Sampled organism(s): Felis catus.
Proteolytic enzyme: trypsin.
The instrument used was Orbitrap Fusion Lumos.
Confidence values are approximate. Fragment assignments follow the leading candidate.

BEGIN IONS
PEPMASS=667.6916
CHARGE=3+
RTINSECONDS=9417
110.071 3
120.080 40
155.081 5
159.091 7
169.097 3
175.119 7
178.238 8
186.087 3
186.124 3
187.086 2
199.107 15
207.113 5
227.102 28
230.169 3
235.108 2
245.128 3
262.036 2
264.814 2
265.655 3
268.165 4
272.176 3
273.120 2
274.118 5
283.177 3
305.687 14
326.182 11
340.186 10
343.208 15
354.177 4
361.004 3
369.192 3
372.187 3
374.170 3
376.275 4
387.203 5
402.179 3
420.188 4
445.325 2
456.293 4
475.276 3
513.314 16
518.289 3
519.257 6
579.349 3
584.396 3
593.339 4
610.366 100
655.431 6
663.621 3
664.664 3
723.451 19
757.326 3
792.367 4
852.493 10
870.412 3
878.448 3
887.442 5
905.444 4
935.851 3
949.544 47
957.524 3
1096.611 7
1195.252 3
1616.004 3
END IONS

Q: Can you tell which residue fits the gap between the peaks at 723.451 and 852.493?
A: Peak-to-peak difference 129.042; matches glutamate (E), residue mass 129.043.

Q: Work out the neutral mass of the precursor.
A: In daltons, 2000.053, from (m/z − 1.00728) × 3.

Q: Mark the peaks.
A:
mz,ion
610.366,y(6)
949.544,y(9)
120.080,imm(F)
227.102,internal-PE
723.451,y(7)
513.314,y(5)
199.107,internal-PE-28
343.208,y(3)
305.687,y(6)(2+)
326.182,y(3)-17
852.493,y(8)
340.186,internal-PEL
159.091,imm(W)
1096.611,y(10)
175.119,y(1)
519.257,b(5)
155.081,internal-PG
887.442,b(8)-18
387.203,internal-SWL
207.113,a(2)
274.118,internal-SW
456.293,y(4)
792.367,b(7)
905.444,b(8)
593.339,y(6)-17
268.165,internal-LPG
420.188,b(4)
245.128,internal-FP
374.170,internal-FPE
402.179,b(4)-18
372.187,internal-SANV
475.276,y(9)(2+)
169.097,internal-PA
186.087,internal-AN
369.192,internal-SWL-18
235.108,b(2)
273.120,internal-SAN

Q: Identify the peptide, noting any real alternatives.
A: FSANVSWLFPELPGLPAR
Probability: 99%
Competing matches: n/a

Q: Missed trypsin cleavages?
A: No site was missed.

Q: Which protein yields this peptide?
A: Hydroxypyruvate isomerase (putative) (HYI, A0ABI8AF89), residues 6 to 23.

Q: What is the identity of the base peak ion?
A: The peak at m/z 610.366 is assigned to y(6), which represents the last 6 residues (PGLPAR), charge 1+.